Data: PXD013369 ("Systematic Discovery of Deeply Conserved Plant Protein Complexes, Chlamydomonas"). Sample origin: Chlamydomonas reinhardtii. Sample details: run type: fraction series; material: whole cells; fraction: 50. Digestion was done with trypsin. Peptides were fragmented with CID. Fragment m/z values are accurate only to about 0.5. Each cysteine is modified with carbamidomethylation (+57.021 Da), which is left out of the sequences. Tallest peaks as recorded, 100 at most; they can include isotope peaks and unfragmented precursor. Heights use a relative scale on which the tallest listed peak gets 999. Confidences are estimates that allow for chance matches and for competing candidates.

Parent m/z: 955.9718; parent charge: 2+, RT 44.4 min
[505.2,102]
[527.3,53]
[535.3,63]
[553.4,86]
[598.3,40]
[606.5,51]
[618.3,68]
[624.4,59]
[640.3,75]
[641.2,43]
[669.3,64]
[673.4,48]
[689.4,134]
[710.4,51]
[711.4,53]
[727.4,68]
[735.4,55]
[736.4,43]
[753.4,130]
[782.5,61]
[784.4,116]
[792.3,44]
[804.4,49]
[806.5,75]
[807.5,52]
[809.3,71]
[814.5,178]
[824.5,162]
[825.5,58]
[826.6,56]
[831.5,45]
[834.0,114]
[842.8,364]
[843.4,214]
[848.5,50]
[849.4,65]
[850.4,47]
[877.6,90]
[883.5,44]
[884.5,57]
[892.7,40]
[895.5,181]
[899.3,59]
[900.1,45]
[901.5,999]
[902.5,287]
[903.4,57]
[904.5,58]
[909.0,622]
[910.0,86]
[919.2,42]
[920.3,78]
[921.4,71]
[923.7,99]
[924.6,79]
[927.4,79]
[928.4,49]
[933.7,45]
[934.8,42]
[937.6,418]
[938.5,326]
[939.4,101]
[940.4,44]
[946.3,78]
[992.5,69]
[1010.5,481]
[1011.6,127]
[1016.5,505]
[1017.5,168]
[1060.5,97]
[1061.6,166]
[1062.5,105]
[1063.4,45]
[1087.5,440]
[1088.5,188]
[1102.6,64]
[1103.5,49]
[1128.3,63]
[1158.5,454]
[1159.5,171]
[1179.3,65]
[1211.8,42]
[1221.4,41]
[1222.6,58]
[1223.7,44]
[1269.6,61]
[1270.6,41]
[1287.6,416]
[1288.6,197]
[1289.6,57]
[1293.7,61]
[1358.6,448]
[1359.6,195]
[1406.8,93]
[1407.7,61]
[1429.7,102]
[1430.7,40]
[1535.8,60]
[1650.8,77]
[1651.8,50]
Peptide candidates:
  LLGPTAAEAADPDALEDNK (confidence 99%)
Mods: none
Elemental formula: C81H131N21O32
Calculated monoisotopic mass: 1909.9269 Da
Precursor error: +1.1 ppm
Share of listed intensity explained: 63%
Cleavages seen: 15 of 18
Protein's organism: Chlamydomonas reinhardtii
Neutral mass: 1909.929 Da
Assignments: y4 = 505.2, y5 = 618.3, y6 = 689.4, y7 = 804.4, y8 = 901.5, y9 = 1016.5, y10 = 1087.5, y11 = 1158.5, y12 = 1287.6, y13 = 1358.6, y14 = 1429.7, y16++ = 814.5, y17++ = 842.8, b6 = 553.4, b7 = 624.4, b8 = 753.4, b9 = 824.5, b10 = 895.5, b11 = 1010.5, b13 = 1222.6, b14 = 1293.7, b15 = 1406.8, b16 = 1535.8, b17 = 1650.8, y8-H2O = 883.5, y8-NH3 = 884.5, y12-H2O = 1269.6, y17-H2O++ = 834.0, b6-H2O = 535.3, b7-H2O = 606.5, b8-H2O = 735.4, b9-H2O = 806.5, b10-H2O = 877.6, b11-H2O = 992.5, b9 isotope = 825.5, y8 isotope = 902.5, b11 isotope = 1011.6, y9 isotope = 1017.5, y10 isotope = 1088.5, y11 isotope = 1159.5, b13 isotope = 1223.7, y12 isotope = 1288.6, y13 isotope = 1359.6, b15 isotope = 1407.7, y14 isotope = 1430.7, b17 isotope = 1651.8